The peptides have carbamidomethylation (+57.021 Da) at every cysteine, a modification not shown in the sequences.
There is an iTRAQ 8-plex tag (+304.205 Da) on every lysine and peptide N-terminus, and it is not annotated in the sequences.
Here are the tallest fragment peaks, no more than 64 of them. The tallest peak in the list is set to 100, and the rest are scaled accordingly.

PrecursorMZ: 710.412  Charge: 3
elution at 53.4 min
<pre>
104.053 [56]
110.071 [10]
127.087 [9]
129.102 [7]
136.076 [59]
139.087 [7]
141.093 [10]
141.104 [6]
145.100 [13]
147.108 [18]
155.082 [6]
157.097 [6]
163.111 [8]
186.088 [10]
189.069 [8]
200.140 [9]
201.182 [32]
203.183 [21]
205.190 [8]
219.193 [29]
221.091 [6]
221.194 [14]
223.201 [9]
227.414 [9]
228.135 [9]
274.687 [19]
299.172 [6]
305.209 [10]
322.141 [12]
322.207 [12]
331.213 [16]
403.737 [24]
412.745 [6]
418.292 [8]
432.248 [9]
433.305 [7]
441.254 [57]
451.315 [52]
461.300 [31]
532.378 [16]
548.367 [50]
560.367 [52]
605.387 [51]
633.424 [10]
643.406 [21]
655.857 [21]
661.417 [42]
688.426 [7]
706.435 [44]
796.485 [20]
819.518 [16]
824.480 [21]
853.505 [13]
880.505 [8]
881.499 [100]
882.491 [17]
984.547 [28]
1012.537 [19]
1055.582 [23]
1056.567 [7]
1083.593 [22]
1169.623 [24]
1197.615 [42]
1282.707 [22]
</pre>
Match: no peptide assigned
Measured neutral mass: 2128.214 Da

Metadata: This sample is of Capra hircus origin. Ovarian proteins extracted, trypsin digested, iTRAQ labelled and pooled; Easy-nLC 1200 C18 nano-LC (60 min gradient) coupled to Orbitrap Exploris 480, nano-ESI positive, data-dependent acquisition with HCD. Conditions of this sample: strain: Anhui white goat; material: ovary; itraq mix: prepubertal and pubertal ovaries. Protein digestion was performed with trypsin.